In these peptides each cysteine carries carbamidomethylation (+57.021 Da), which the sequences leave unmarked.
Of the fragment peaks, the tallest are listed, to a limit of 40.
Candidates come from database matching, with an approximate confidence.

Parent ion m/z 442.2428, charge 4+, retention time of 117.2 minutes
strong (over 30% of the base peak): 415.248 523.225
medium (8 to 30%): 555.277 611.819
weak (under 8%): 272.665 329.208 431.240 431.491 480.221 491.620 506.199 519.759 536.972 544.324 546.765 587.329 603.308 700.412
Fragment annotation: 431.240 [y3 +FHK], 544.324 [y4 +L], 272.665 [y4(2+)], 329.208 [y5(2+) +L], 415.248 [y10(3+)], 536.972 [y13(3+) +HLD], 523.225 [b4], 519.759 [b8(2+)], 555.277 [b9(2+) +A], 611.819 [b10(2+) +L], 506.199 [b4-17], 546.765 [b9-17(2+)], 603.308 [b10-17(2+)]
Rank 1: (+43.01)-NHLDYRPVALLFHK (prob. 40%)
Precursor neutral mass: 1764.942 Da

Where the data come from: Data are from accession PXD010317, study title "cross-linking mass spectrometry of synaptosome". The biological source of the sample is Mus musculus. Recorded for this sample: run type: fraction series; strain: C57BL/6; material: hippocampus; extract: synaptosome fraction; treatment: DSSO cross-linking; fraction: SCX fraction 19. Proteins were digested with trypsin. Fragmentation by CID; spectra measured on LTQ Orbitrap Elite.